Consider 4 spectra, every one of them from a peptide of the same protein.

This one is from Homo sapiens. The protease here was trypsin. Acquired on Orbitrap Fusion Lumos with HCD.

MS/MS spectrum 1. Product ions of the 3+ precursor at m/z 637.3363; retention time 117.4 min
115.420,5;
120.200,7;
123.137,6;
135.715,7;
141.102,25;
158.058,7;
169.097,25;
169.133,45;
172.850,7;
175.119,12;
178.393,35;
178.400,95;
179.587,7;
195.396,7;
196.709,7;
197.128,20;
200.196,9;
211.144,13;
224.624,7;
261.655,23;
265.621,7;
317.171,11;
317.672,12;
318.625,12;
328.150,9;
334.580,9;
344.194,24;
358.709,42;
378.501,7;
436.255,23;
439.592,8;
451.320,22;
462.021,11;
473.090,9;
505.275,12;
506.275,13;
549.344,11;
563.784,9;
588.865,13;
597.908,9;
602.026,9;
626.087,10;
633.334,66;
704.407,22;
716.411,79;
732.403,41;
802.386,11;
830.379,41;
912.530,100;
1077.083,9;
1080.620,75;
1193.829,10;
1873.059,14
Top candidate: [TMTpro]-MS[Phospho]QVPAPVPLMSLR
Conf.: 99%
Assigned peaks:
141.102: int. PA-CO
169.097: int. PA
169.133: int. VP-CO
175.119: y1
197.128: int. VP
211.144: int. PL
358.709: y6 2+
436.255: b1
505.275: b2-H3PO4
506.275: y4
633.334: b3-H3PO4
716.411: y6
732.403: b4-H3PO4
802.386: a4
830.379: b4
912.530: y8
1080.620: y10

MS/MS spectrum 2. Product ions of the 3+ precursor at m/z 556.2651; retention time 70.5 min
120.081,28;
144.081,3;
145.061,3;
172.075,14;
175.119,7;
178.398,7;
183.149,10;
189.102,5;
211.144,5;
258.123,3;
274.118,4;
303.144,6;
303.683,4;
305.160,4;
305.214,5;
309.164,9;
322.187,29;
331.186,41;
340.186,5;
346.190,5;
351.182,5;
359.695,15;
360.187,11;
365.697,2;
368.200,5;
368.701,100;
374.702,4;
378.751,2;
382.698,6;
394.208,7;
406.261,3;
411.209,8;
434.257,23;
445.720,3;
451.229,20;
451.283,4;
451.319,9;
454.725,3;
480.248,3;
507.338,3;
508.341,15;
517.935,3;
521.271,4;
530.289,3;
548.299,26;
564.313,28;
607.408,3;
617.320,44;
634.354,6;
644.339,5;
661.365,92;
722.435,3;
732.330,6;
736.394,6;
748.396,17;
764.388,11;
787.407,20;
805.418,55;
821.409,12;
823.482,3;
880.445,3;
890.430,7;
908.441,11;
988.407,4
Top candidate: [TMTpro]-ENS[Phospho]FGSPLEFR
Conf.: 99%
Assigned peaks:
120.081: F immonium
145.061: int. GS
175.119: y1
183.149: int. PL-CO
211.144: int. PL
305.160: y2-NH3
305.214: intact tag
322.187: y2
331.186: y5 2+
340.186: int. PLE
365.697: y6-H2O 2+
374.702: y6 2+
394.208: y7-H2O 2+
406.261: a1
434.257: b1
451.229: y3
530.289: b2-H2O
548.299: b2
564.313: y4
617.320: b3-H3PO4
644.339: y5-NH3
661.365: y5
748.396: y6
764.388: b4-H3PO4
787.407: y7-H2O
805.418: y7
821.409: b5-H3PO4
908.441: b6-H3PO4
988.407: b6-H2O

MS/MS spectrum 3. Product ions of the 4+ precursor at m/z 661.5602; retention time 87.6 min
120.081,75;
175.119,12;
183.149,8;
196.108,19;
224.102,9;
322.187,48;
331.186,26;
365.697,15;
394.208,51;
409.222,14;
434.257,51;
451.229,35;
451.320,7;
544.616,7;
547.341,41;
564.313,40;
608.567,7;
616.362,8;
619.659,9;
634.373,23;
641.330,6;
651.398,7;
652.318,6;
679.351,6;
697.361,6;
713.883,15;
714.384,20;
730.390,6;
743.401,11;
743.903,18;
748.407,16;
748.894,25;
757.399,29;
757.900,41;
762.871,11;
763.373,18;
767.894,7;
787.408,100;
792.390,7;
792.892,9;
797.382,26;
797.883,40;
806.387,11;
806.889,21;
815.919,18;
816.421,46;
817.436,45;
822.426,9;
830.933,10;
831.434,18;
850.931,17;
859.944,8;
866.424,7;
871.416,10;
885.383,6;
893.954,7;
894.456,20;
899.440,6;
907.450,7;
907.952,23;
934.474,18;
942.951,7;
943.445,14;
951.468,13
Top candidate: [TMTpro]-ELSNS[Phospho]PLRENSFGS[Phospho]PLEFR
Conf.: 99%
Assigned peaks:
120.081: F immonium
175.119: y1
322.187: y2
331.186: y5 2+
365.697: y6-H3PO4 2+
394.208: y7-H3PO4 2+
434.257: b1
451.229: y3
547.341: b2
564.313: y4
616.362: b3-H2O
634.373: b3
641.330: b8 2+
697.361: int. PLRENS
713.883: b10-H3PO4 2+
714.384: b10-H3PO4 2+ M+1
730.390: y6-H3PO4
757.399: b11-H3PO4 2+
757.900: b11-H3PO4 2+ M+1
762.871: b10 2+
763.373: b10 2+ M+1
787.408: y7-H3PO4
797.382: b11-H2O 2+
797.883: b11-H2O 2+ M+1
806.387: b11 2+
806.889: b11 2+ M+1
815.919: y14-H3PO4 2+
817.436: b5-H3PO4
830.933: b12-H3PO4 2+
831.434: b12-H3PO4 2+ M+1
871.416: b12-NH3 2+
885.383: y7
934.474: y8-H3PO4
942.951: b14-H3PO4 2+
943.445: b14-H3PO4 2+ M+1

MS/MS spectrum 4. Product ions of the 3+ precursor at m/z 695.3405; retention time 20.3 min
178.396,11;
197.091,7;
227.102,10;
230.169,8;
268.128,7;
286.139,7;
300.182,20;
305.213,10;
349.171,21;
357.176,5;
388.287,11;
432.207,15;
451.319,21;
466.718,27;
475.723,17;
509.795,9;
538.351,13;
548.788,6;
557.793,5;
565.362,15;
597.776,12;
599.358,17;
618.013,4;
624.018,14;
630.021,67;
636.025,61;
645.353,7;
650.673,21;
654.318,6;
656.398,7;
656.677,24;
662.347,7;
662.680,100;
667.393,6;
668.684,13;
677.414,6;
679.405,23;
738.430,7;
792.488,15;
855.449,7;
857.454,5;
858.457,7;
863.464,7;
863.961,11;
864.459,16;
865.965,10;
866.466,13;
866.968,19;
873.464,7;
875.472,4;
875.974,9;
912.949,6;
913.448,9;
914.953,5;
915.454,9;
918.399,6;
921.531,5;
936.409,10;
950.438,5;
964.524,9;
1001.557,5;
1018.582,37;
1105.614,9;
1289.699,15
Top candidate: [TMTpro]-S[Phospho]RS[Phospho]PSSPELNNK[TMTpro]
Conf.: 98%
Assigned peaks:
305.213: intact tag
349.171: b3-H3PO4 2+
357.176: int. ELN
451.319: y1
509.795: y6 2+
565.362: y2
597.776: b8-H3PO4 2+
645.353: y9 2+
654.318: b9-H3PO4 2+
662.680: p-H3PO4 3+
679.405: y3
792.488: y4
921.531: y5
1001.557: y6-NH3
1018.582: y6
1105.614: y7
1289.699: y9

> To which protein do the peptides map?
Serine/arginine repetitive matrix protein 2 (SRRM2, Q9UQ35).